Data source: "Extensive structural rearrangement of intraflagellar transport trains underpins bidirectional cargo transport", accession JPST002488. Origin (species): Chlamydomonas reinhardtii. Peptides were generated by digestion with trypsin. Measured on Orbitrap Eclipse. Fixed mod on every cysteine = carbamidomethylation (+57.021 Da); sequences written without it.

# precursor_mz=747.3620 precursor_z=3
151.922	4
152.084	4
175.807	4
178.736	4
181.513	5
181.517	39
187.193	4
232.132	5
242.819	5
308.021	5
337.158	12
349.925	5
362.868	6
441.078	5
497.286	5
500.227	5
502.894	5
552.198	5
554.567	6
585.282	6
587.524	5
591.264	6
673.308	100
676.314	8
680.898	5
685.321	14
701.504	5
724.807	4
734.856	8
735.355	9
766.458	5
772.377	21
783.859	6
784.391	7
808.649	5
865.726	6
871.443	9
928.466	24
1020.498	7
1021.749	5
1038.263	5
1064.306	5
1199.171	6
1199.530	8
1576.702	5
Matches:
* EAPNTARGDGETLGVVPSCPGR - 90%
Modified residues: only the fixed ones; Precursor error: -0.4 ppm; Matched intensity: 55%; Bond coverage: 6 of 21; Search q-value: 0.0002; Protein match: non-specific serine/threonine protein kinase (CHLRE_12g514650v5, Q6UPR0); Species: Chlamydomonas reinhardtii; Neutral mass: 2239.064 Da
Ion assignments: y6 673.308 | y6^2 337.158 | y7 772.377 | y8 871.443 | y9 928.466 | y20^2 1020.498 | b12 1199.530 | b14^2 685.321 | b15^2 734.856 | b16^2 784.391 | b12-H2O^2 591.264 | b14-H2O^2 676.314 | b15^2 M+1 735.355